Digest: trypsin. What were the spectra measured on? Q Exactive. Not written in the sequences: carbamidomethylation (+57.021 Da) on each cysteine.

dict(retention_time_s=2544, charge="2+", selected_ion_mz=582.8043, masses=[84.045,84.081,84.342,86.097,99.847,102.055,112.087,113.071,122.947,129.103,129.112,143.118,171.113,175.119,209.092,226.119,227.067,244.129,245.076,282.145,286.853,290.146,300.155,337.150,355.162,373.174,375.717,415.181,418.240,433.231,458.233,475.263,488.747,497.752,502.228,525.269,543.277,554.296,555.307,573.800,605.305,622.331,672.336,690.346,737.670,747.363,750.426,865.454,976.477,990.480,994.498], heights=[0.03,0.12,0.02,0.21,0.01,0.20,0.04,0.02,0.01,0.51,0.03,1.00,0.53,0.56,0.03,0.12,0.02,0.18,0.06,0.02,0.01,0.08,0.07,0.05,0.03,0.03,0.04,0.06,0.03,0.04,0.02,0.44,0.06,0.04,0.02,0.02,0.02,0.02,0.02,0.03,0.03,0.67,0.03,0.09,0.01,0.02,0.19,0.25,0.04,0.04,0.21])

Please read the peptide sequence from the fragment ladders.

From precursor m/z 582.8043 and charge 2+, the neutral mass comes to 1163.594 Da.

y-ion series, C-terminus onward, starting at 19.018 (water plus a proton):
y1 175.119: +156.101 = R
y2 290.146: +115.027 = D
y3 418.240: +128.094 = K
y4 475.263: +57.023 = G
y5 622.331: +147.068 = F
y6 750.426: +128.095 = K
y7 865.454: +115.028 = D
y8 994.498: +129.044 = E
What is left from the last y ion to MH+: 170.10 = tentatively A + V, or G + L/I, order unknown

The b series goes from the N-terminus, and its starting value is a proton (1.007):
b2 171.113: +170.106 = tentatively A + V, or G + L/I, order unknown
b3 300.155: +129.042 = E
b4 415.181: +115.026 = D
b5 543.277: +128.096 = K
b6 690.346: +147.069 = F
b7 747.363: +57.017 = G
From the end of the b ladder to the whole peptide (MH+, less water): 399.23 = an unread stretch

So far the sequence reads <gap 170.106>EDKFGKDR, with masses in place of the unread parts.

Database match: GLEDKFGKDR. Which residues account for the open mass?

GL weighs 170.106, for the gap of 170.106.
Its calculated mass is 1163.593 Da, and the precursor gives 1163.594.

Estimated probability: 99%
Ion assignments: imm E-18 (84.05), imm K-17 (84.08), imm L/I (86.10), imm E (102.06), imm R-17 (112.09), imm R (129.11), a2 (143.12), b2 (171.11), y1 (175.12), internal ED-18 (227.07), internal DK (244.13), internal ED (245.08), b3-18 (282.15), y2 (290.15), b3 (300.16), internal EDK-18 (355.16), internal EDK (373.17), y6(2+) (375.72), b4 (415.18), y3 (418.24), y7(2+) (433.23), y4-17 (458.23), y4 (475.26), y8-18(2+) (488.75), y8(2+) (497.75), b5-18 (525.27), b5 (543.28), y9(2+) (554.30), precursor-18(2+) (573.80), y5-17 (605.31), y5 (622.33), b6-18 (672.34), b6 (690.35), b7 (747.36), y6 (750.43), y7 (865.45), y8-18 (976.48), y8 (994.50)